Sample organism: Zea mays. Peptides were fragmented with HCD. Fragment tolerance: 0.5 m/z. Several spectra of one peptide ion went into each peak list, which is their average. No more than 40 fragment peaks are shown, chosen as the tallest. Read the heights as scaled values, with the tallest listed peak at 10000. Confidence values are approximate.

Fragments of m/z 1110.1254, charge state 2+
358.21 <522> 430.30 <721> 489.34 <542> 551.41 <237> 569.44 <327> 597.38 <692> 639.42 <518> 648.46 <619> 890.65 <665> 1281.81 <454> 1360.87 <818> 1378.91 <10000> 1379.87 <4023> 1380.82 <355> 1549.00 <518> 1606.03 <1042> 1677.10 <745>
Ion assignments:
  489.34 y5+
  1281.81 y12+
  1378.91 y13+
  1549.00 y15+
  1606.03 y16+
  1677.10 y17+
  1360.87 y13-H2O+
  597.38 b6-NH3+
  1379.87 y13+ isotope
Sequence: WAITAAGGIPPLVQILETGSPK - 0.90
Modified residues: none
Calculated mass: 2218.2362 Da
Share of listed intensity explained: 83%